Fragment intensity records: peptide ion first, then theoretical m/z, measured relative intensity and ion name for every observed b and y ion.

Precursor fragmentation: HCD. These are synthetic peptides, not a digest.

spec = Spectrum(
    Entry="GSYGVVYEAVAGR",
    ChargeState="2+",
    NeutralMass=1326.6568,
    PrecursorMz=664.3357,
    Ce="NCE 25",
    msms=[(232.140,7,"y_2"),(303.178,11,"y_3"),(308.124,3,"b_3"),(365.146,17,"b_4"),(402.246,8,"y_4"),(464.214,20,"b_5"),(473.283,12,"y_5"),(563.282,10,"b_6"),(592.309,7,"y_11++"),(602.326,21,"y_6"),(726.346,2,"b_7"),(765.389,76,"y_7"),(855.388,2,"b_8"),(864.457,100,"y_8"),(926.425,3,"b_9"),(963.526,14,"y_9"),(1020.547,25,"y_10"),(1183.611,2,"y_11")]
)

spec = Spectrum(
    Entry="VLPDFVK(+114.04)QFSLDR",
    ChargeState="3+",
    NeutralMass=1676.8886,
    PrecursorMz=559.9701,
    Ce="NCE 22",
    msms=[(213.160,15,"b_2"),(403.230,1,"y_3"),(490.262,5,"y_4"),(504.267,2,"y_7++"),(627.336,1,"y_9++"),(637.330,3,"y_5"),(684.849,1,"y_10++"),(733.375,100,"y_11++"),(765.389,2,"y_6"),(789.917,1,"y_12++")]
)

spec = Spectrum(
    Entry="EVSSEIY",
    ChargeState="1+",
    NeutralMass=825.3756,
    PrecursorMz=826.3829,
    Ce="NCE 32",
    msms=[(182.081,31,"y_1"),(229.118,100,"b_2"),(295.165,64,"y_2"),(316.150,55,"b_3"),(403.182,36,"b_4"),(532.225,78,"b_5"),(645.309,10,"b_6")]
)

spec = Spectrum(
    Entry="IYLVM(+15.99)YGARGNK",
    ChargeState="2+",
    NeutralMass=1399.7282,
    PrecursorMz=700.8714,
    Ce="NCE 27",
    msms=[(147.113,8,"y_1"),(261.156,4,"y_2"),(277.155,100,"b_2"),(318.177,7,"y_3"),(390.239,66,"b_3"),(456.721,8,"y_8++"),(489.307,12,"b_4"),(506.256,29,"y_9++"),(545.315,5,"y_5"),(562.798,68,"y_10++"),(602.337,32,"y_6"),(627.819,2,"b_11++"),(636.343,8,"b_5"),(644.329,40,"y_11++"),(765.400,44,"y_7"),(799.406,2,"b_6"),(912.436,65,"y_8"),(927.464,1,"b_8"),(1011.504,39,"y_9"),(1083.566,5,"b_9"),(1124.588,31,"y_10"),(1140.587,3,"b_10"),(1254.630,5,"b_11"),(1287.651,3,"y_11")]
)

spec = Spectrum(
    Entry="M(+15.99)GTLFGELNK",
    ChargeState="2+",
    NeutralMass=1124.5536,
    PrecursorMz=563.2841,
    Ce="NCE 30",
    msms=[(147.113,21,"y_1"),(205.064,67,"b_2"),(261.156,35,"y_2"),(306.112,31,"b_3"),(374.240,17,"y_3"),(410.732,7,"y_7++"),(503.282,7,"y_4"),(560.304,57,"y_5"),(707.372,100,"y_6"),(820.456,64,"y_7"),(921.504,23,"y_8"),(978.525,16,"y_9")]
)

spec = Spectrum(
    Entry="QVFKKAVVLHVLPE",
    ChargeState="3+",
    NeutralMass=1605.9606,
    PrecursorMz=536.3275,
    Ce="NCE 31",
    msms=[(148.060,7,"y_1"),(228.134,4,"b_2"),(245.113,100,"y_2"),(358.197,4,"y_3"),(575.858,17,"b_10++"),(616.890,30,"y_11++"),(625.393,22,"b_11++"),(681.935,16,"b_12++"),(690.424,1,"y_12++")]
)

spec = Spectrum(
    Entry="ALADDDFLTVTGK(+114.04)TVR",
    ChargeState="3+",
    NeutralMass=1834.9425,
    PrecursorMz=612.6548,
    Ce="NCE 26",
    msms=[(175.119,5,"y_1"),(185.128,56,"b_2"),(256.166,7,"b_3"),(274.187,3,"y_2"),(337.701,2,"y_5++"),(371.193,2,"b_4"),(375.235,9,"y_3"),(388.225,11,"y_6++"),(437.759,5,"y_7++"),(486.219,1,"b_5"),(488.283,5,"y_8++"),(544.825,4,"y_9++"),(601.246,1,"b_6"),(617.373,5,"y_4"),(618.359,6,"y_10++"),(674.394,38,"y_5"),(675.872,3,"y_11++"),(733.386,8,"y_12++"),(748.315,5,"b_7"),(775.442,71,"y_6"),(781.888,4,"b_14++"),(790.899,22,"y_13++"),(826.418,100,"y_14++"),(861.399,4,"b_8"),(874.510,32,"y_7"),(882.960,4,"y_15++"),(962.447,3,"b_9"),(975.558,54,"y_8"),(1088.642,17,"y_9"),(1235.711,2,"y_10")]
)